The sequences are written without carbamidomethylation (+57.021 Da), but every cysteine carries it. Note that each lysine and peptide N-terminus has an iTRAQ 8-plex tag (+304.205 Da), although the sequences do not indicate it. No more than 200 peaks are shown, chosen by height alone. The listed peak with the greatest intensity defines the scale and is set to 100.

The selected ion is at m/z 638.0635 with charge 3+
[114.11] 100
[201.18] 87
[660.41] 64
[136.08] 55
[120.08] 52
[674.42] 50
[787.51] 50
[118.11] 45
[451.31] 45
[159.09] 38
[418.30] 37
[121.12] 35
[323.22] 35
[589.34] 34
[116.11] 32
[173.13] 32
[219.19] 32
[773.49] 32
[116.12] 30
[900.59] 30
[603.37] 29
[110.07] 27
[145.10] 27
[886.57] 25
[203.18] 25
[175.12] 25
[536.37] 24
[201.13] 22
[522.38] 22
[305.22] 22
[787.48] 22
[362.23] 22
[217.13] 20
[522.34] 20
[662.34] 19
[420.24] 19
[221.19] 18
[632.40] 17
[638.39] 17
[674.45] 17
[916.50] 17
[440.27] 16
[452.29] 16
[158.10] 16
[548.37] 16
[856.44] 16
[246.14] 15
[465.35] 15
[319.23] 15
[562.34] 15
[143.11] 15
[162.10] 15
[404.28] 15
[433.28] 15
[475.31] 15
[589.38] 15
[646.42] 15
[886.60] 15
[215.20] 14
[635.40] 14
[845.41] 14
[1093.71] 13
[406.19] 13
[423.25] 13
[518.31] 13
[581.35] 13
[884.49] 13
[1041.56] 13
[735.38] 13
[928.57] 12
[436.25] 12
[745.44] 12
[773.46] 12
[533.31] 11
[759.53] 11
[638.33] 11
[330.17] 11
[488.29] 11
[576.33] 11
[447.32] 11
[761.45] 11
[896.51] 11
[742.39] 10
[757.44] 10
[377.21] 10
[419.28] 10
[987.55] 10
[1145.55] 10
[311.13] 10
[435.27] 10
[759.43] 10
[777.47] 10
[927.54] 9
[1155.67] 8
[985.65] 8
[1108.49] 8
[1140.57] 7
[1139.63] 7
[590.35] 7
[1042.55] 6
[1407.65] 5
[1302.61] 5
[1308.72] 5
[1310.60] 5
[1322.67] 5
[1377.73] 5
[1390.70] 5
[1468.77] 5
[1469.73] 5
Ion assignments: 451.31 y1; 927.54 y5; 362.23 b1; 433.28 b2; 660.41 b5; 773.49 b6; 886.57 b7; 985.65 b8; 632.40 parent-NH3+++; 305.22 tag ion; 114.11 reporter; 116.11 reporter; 116.12 reporter; 118.11 reporter; 121.12 reporter
Candidate sequences:
- GAVGALLVFDLTK (90%)
Elemental formula: C75[13C]14H150N20[15N]2O23; Calculated mass: 1911.1655 Da; Explained intensity: 24%; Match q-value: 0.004; Protein match: RAB25, member RAS oncogene family (RAB25, A0ABI7WPP7); Location: 84-96; Protein's organism: Felis catus; Neutral mass: 1911.169 Da

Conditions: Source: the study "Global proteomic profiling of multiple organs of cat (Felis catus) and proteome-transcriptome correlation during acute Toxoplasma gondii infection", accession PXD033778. Sampled organism(s): Felis catus. The proteins underwent trypsin digestion. Data acquired on TripleTOF 5600.